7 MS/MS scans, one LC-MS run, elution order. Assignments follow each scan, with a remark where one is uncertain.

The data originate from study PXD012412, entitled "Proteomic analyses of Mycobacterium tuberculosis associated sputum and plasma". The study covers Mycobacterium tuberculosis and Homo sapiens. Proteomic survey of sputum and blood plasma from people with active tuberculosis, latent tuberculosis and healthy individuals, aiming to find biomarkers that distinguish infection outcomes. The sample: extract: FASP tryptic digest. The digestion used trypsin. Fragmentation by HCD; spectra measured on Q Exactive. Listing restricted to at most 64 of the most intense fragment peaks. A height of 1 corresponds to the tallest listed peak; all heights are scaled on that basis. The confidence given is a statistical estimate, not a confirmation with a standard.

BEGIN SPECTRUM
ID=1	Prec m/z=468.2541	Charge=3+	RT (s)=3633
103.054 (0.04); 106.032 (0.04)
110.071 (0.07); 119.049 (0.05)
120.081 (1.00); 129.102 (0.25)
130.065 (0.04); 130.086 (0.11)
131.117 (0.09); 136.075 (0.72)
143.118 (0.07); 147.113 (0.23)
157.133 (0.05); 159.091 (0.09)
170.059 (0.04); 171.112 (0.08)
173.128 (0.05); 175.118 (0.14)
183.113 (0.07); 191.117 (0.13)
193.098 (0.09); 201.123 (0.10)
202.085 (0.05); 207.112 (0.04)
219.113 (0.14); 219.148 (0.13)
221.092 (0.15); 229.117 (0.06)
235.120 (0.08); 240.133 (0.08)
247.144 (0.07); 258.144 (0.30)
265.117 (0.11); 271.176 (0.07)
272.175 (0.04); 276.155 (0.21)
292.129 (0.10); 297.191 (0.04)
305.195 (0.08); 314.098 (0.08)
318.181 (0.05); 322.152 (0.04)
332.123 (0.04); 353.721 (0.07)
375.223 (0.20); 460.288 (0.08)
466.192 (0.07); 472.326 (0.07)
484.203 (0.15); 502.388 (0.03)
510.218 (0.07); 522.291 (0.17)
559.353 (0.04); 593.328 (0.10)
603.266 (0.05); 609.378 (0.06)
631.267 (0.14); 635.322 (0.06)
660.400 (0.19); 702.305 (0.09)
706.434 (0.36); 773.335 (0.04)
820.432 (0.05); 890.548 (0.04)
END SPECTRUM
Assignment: YEGYALPHAILR
Match confidence: more likely than not, 75%
Runners-up: anything else - less likely, 25%
Measured neutral mass: 1401.740 Da
Labelled peaks: Imm-Y = 136.075, y6 = 706.434, y1 = 175.118, a2 = 265.117, internal GYA = 292.129, y5(2+) = 305.195, y2-NH3 = 271.176, y4 = 472.326, y6(2+) = 353.721, Imm-H = 110.071, y5 = 609.378, y8 = 890.548, b3-H2O = 332.123

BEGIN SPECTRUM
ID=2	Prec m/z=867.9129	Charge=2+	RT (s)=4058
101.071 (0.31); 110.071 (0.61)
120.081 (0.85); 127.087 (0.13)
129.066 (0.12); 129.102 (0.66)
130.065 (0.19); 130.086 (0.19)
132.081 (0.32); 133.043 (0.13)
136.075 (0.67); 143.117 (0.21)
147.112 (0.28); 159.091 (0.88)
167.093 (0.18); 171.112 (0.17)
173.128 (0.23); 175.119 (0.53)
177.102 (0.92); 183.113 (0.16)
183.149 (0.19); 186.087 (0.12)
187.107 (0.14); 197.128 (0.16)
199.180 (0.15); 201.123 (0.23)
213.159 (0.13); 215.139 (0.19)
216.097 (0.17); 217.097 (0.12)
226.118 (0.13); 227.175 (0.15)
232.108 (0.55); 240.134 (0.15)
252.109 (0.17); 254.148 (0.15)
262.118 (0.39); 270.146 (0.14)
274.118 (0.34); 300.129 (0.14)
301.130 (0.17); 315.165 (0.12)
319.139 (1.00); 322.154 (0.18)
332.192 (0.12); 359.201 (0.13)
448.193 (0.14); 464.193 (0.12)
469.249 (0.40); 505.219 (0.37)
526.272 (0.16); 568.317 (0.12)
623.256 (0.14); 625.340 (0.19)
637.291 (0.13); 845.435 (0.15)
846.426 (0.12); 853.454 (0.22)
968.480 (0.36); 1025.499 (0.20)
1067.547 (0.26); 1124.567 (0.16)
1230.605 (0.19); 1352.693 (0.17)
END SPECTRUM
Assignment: [+57.0215]-FNWYVDGVEVHNAK
Match confidence: more likely than not, 75%
Runners-up: anything else - less likely, 25%
Measured neutral mass: 1733.811 Da
Labelled peaks: b2 = 319.139, a1 = 177.102, Imm-W = 159.091, Imm-F = 120.081, Imm-Y = 136.075, y1-H2O = 129.102, Imm-H = 110.071, y4 = 469.249, b3 = 505.219, y9 = 968.480, y1 = 147.112, y10 = 1067.547, y2-NH3 = 201.123, y8 = 853.454, y1-NH3 = 130.086, y11 = 1230.605, b2-H2O = 301.130, internal HN = 252.109, internal NWY = 464.193, y3-NH3 = 315.165, internal NA = 186.087, y3 = 332.192, y5 = 568.317

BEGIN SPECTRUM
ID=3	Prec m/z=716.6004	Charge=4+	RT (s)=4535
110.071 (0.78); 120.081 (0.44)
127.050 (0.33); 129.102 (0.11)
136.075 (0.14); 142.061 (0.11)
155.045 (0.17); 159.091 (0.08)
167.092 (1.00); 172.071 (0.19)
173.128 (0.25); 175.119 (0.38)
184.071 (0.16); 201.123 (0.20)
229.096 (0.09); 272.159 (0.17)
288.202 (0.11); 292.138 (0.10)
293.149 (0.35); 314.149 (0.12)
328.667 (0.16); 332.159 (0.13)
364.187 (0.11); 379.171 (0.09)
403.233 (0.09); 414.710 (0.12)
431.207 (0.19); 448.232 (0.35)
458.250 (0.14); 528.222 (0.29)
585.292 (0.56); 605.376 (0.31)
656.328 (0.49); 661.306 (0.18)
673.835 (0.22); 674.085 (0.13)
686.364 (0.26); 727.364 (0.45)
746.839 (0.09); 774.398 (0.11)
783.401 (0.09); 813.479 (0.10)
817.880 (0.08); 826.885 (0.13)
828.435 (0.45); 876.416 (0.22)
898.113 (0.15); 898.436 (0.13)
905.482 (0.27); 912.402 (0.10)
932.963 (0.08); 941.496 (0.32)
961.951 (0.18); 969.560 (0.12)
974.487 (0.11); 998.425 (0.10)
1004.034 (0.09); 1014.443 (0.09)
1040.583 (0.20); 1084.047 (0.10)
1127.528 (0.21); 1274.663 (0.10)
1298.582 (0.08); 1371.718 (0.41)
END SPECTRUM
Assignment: GNPGSHFC[+57.0215]GGTLIH[+57.0215]PSFVLTAAHC[+57.0215]LR
Match confidence: highly likely, 90%
Calculated monoisotopic mass: 2862.3806 Da | Error: -2.8 ppm | Measured neutral mass: 2862.372 Da
Labelled peaks: Imm-H = 110.071, y4 = 585.292, y5 = 656.328, y6 = 727.364, Imm-F = 120.081, y12 = 1371.718, y1 = 175.119, y3 = 448.232, y4(2+) = 293.149, y8 = 941.496, y12(2+) = 686.364, y24(4+) = 673.835, y3-NH3 = 431.207, b2 = 172.071, b18(2+) = 961.951, internal GTL = 272.159, b2-NH3 = 155.045, y5(2+) = 328.667, y24(3+) = 898.113, internal PSF = 332.159, y24(4+) 13C = 674.085, y7(2+) = 414.710, internal PSF-H2O = 314.149, y13-H2O(2+) = 774.398, y2 = 288.202, y6(2+) = 364.187, y19(2+) = 1084.047, internal H[+57.0215]P = 292.138, y11 = 1274.663, y18(2+) = 1004.034, y13(2+) = 783.401, internal H[+57.0215]PS = 379.171, b14(2+) = 746.839, b13 = 1298.582

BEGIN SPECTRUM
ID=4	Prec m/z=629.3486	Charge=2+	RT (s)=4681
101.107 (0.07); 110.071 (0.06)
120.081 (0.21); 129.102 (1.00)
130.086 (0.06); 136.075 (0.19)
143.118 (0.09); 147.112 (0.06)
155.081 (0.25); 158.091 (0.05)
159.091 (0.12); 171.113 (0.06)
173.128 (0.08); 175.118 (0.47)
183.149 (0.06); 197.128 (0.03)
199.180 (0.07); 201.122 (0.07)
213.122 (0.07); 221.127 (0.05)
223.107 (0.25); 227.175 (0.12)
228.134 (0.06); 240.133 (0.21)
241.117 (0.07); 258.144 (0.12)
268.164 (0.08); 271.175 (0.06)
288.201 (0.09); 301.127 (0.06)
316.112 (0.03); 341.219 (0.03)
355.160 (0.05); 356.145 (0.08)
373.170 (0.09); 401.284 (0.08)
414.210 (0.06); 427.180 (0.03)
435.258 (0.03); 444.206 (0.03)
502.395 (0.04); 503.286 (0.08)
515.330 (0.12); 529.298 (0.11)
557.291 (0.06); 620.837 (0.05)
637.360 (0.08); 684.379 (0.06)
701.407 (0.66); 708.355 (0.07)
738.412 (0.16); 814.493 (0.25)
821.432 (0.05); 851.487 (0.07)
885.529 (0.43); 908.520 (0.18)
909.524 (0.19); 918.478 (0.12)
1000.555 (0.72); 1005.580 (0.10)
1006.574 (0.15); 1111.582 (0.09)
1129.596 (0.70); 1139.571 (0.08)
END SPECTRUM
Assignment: KEDAIWNLLR
Match confidence: almost certain, 99%
Calculated monoisotopic mass: 1256.6877 Da | Error: -4.0 ppm | Measured neutral mass: 1256.683 Da
Labelled peaks: y8 = 1000.555, y9 = 1129.596, y5 = 701.407, y1 = 175.118, y7 = 885.529, y6 = 814.493, b2-H2O = 240.133, b2 = 258.144, internal LL = 227.175, y4 = 515.330, Imm-W = 159.091, a5 = 529.298, b3 = 373.170, y9-H2O = 1111.582, y2 = 288.201, b3-NH3 = 356.145, y3 = 401.284, b2-NH3 = 241.117, internal LL-CO = 199.180, a1 = 101.107, internal NL = 228.134, b5 = 557.291, internal IWN = 414.210, y2-NH3 = 271.175, internal WN = 301.127, y5-NH3 = 684.379, precursor-NH3(2+) = 620.837, b3-H2O = 355.160, y1-NH3 = 158.091, b4 = 444.206, internal EDA = 316.112, b4-NH3 = 427.180, internal NLL = 341.219

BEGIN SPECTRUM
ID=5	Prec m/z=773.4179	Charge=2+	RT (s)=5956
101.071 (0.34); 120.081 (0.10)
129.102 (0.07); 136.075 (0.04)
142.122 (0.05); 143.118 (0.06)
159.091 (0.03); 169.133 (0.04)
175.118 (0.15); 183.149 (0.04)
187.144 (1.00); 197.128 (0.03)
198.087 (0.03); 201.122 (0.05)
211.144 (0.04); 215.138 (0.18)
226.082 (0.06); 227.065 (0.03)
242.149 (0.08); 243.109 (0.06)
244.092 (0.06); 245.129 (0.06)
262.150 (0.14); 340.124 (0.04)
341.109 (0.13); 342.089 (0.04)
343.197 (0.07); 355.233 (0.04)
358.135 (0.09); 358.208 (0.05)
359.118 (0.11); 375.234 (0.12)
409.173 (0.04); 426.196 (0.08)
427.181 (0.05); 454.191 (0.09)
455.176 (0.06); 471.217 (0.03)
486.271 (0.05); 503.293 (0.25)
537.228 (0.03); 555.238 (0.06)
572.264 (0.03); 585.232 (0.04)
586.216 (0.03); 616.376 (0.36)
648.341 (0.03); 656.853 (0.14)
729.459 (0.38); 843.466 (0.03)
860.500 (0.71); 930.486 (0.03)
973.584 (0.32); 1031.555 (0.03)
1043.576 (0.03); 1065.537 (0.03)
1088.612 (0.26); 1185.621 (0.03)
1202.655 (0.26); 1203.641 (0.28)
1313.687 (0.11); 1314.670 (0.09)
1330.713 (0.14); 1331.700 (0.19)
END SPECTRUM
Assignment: TIQN[+0.9840]DIMLLQLSR
Match confidence: almost certain, 98%
Calculated monoisotopic mass: 1544.8232 Da | Error: -1.3 ppm | Measured neutral mass: 1544.821 Da
Labelled peaks: a2 = 187.144, y7 = 860.500, y6 = 729.459, y5 = 616.376, Imm-Q = 101.071, y8 = 973.584, y10 = 1203.641, y9 = 1088.612, y4 = 503.293, y11 = 1331.700, b2 = 215.138, y1 = 175.118, y2 = 262.150, y3 = 375.234, y11-H2O = 1313.687, internal QN[+0.9840]D = 359.118, y11-NH3 = 1314.670, internal IQ = 242.149, b3 = 343.197, internal IM = 245.129, internal QN[+0.9840] = 244.092, b5-H2O = 555.238, y4-NH3 = 486.271, internal LS = 201.122, y3-NH3 = 358.208, internal LLQ = 355.233, b2-H2O = 197.128, y7-NH3 = 843.466, y10-H2O = 1185.621

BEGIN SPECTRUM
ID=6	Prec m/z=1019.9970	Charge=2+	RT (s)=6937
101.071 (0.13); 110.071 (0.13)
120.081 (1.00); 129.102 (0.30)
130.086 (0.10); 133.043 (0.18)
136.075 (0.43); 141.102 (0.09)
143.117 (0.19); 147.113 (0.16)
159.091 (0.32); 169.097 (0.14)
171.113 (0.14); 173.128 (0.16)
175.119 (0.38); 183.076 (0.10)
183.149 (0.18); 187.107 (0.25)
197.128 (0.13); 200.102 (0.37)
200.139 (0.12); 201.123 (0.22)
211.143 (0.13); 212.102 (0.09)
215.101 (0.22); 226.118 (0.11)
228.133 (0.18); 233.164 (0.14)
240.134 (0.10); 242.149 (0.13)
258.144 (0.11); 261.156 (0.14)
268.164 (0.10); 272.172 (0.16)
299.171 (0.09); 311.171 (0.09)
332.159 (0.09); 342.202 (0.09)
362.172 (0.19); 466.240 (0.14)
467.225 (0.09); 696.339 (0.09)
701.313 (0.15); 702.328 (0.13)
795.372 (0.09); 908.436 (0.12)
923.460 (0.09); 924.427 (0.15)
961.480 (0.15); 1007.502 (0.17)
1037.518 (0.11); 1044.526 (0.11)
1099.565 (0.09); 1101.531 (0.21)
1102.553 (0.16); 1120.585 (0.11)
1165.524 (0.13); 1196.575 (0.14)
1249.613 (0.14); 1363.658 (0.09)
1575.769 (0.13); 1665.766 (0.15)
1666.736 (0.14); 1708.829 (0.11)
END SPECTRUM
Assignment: AEAKDVFLGM[+15.9949]FLYEYAR
Match confidence: less likely, 35%
Runners-up: anything else - more likely than not, 65%
Measured neutral mass: 2037.979 Da
Labelled peaks: Imm-F = 120.081, Imm-Y = 136.075, y1 = 175.119, y9-CH4SO = 1101.531, y5 = 701.313, y7 = 961.480, b16-NH3(2+) = 924.427, b9(2+) = 466.240, y13-CH4SO = 1575.769, y9 = 1165.524, b2-H2O = 183.076

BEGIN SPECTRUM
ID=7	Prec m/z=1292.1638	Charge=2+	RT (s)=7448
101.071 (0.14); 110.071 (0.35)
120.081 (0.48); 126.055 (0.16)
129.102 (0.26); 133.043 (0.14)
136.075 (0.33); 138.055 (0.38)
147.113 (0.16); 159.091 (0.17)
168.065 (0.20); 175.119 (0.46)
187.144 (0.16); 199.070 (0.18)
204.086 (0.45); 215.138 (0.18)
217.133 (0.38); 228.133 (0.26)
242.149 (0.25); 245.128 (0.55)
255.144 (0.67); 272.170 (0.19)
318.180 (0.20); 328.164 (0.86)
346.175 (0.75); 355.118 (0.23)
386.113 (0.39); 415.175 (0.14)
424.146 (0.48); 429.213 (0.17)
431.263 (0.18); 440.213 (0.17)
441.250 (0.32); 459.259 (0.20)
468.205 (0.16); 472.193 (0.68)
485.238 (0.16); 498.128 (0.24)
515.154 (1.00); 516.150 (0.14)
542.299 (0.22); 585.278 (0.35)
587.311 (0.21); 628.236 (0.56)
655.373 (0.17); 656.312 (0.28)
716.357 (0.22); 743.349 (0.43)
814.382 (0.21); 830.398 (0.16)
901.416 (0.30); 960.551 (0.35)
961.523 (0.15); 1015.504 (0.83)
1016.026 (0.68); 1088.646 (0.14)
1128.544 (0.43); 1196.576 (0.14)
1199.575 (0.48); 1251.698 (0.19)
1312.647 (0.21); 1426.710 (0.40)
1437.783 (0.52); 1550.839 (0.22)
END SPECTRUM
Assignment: LTPFTIQENLNLALNSASAIGC[+57.0215]HV
Match confidence: almost certain, 99%
Calculated monoisotopic mass: 2582.3163 Da | Error: -1.2 ppm | Measured neutral mass: 2582.313 Da
Labelled peaks: internal TPF-H2O = 328.164, internal TPF = 346.175, y4 = 472.193, y2 = 255.144, b13-H2O = 1437.783, Imm-F = 120.081, y12 = 1199.575, y7 = 743.349, y11 = 1128.544, y14 = 1426.710, y5 = 585.278, Imm-H = 110.071, b4-H2O = 441.250, y9 = 901.416, y6 = 656.312, internal AIG = 242.149, internal GC[+57.0215]H = 355.118, b5-H2O = 542.299, internal PFTIQE = 716.357, b14-H2O = 1550.839, y8 = 814.382, y13 = 1312.647, b4 = 459.259, b2 = 215.138, a4 = 431.263, b6-H2O = 655.373, a2 = 187.144, y3 = 415.175, Imm-C(cam) = 133.043, Imm-Q = 101.071